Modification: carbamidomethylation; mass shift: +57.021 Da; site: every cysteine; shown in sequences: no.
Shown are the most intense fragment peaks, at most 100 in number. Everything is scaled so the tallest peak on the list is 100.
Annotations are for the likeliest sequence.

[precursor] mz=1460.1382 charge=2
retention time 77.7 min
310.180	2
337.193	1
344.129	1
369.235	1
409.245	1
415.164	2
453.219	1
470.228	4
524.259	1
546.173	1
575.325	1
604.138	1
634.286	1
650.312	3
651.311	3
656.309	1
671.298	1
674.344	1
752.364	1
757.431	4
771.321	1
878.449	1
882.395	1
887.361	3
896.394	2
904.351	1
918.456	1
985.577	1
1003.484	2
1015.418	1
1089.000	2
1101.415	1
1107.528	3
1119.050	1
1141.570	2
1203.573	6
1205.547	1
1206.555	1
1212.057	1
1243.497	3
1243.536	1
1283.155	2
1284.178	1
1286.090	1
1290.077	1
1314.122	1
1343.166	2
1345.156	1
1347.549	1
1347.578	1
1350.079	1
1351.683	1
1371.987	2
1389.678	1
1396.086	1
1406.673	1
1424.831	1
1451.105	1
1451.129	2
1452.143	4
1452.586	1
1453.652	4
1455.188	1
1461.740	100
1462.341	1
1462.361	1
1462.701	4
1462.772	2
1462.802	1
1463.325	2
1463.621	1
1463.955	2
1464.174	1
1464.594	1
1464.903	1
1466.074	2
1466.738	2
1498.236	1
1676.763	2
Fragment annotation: 310.180 = y2 +YK; 650.312 = y5 +NPE; 1203.573 = y10; 1676.763 = y14; 896.394 = y15^2 +D; 1347.549 = y22^2; 1396.086 = y23^2 +P; 470.228 = b4; 656.309 = b5 +W; 771.321 = b6 +D; 1015.418 = b8 +DE; 1243.497 = b10 +ID; 337.193 = b3-18; 1451.129 = p-18^2
Peptide call: KPEDWDDEIDGTWEPPMIDNPEYK, probable, 90%
Formula: C130H183N29O46S
Calculated monoisotopic mass: 2918.2593 Da
Precursor error: +0.9 ppm
Explained intensity: 13%
Bonds covered: 11 of 23
Neutral mass: 2918.262 Da
Stretches of unproven order: E3-D4, D7-E8, G11-E14, P15-D19, N20-E22, Y23-K24

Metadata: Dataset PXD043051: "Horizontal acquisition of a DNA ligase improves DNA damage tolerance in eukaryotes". The sample material stems from Adineta vaga. The sample: material: whole animal soluble protein extract. Peptides were generated by digestion with trypsin. The peptides were measured on timsTOF Pro.